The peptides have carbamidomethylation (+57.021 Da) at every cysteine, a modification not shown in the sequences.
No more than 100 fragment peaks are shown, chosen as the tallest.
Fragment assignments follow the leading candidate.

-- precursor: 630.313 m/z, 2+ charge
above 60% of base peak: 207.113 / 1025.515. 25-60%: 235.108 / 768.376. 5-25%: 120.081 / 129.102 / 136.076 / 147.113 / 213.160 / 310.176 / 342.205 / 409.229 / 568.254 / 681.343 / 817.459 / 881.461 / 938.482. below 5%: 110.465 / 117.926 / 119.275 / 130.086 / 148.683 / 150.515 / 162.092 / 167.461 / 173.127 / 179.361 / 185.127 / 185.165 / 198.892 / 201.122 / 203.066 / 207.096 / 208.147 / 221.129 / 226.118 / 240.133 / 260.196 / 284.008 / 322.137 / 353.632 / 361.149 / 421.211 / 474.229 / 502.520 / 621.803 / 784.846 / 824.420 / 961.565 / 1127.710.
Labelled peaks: y1 +K (147.11), y2 +Y (310.18), y5 +LEE (681.34), y6 +S (768.38), y7 +L (881.46), y8 +G (938.48), y9 +S (1025.52), b2 +SF (235.11), b3 +S (322.14), y1-H2O (129.10), y1-NH3 (130.09), y3-H2O (421.21), b4-H2O (361.15), a2 (207.11), precursor-NH3^2 (621.80), internal LS-CO (173.13), internal LS (201.12), Imm-F (120.08), Imm-Y (136.08)
Rank 1: SFSGLSLEEYK [high, 99%]
Modifications: none; Backbone bonds with an ion: 7 of 10; From protein: Ubiquinol-cytochrome c reductase complex assembly factor 2 (UQCC2, Q9BRT2); Position in protein: 79-89; Species: Homo sapiens; Precursor neutral mass: 1258.611 Da

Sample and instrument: The sample was obtained from Homo sapiens. Precursors were fragmented using HCD.